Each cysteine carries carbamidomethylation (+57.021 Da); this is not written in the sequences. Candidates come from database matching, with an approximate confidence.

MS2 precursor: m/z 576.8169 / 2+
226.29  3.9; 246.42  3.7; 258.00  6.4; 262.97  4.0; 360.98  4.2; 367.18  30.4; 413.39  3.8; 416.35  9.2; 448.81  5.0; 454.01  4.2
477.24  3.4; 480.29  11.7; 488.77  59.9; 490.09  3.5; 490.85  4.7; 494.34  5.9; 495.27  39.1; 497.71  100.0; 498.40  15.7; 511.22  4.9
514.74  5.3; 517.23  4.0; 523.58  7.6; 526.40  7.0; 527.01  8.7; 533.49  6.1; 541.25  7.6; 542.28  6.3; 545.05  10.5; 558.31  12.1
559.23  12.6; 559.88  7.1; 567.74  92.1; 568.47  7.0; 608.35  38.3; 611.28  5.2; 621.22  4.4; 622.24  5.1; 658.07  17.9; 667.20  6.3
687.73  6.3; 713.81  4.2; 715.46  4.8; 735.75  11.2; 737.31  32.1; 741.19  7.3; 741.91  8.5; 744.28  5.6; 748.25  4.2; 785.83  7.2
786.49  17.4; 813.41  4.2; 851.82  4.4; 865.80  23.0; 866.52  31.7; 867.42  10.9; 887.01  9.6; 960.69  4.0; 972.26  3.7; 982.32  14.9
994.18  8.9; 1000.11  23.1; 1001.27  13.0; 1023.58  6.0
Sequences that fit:
1. SAQEEIQTLK(+6) (confident)
PTMs: a heavy SILAC label on K10
Theoretical neutral mass: 1151.6129 Da
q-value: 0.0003
Protein's organism: Mus musculus
Order not shown by the fragments: S1-A2, T8-K10
Peak labels: 367.18: y3; 416.35: b4; 477.24: y4-H2O; 488.77: y8-H2O 2+; 495.27: y4; 497.71: y8 2+; 527.01: b5-H2O; 545.05: b5; 567.74: parent-H2O 2+; 608.35: y5; 658.07: b6; 737.31: y6; 786.49: b7; 866.52: y7; 867.42: y7 iso1; 982.32: b9-H2O

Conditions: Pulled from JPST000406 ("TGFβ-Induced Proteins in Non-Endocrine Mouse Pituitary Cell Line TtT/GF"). Organism(s): Mus musculus. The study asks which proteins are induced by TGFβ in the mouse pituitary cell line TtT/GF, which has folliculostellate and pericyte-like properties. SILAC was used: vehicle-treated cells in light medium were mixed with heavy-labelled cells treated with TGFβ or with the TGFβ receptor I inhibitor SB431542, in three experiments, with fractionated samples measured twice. Sample conditions: strain: TtT/GF; material: cultured cells; silac mix: vehicle (light) and SB431542 TGFβ receptor I inhibitor (heavy); fraction: fraction 3. The peptides result from digestion with trypsin. The peptides were measured on LTQ Orbitrap. MS2 resolution: low (0.5 m/z tolerance).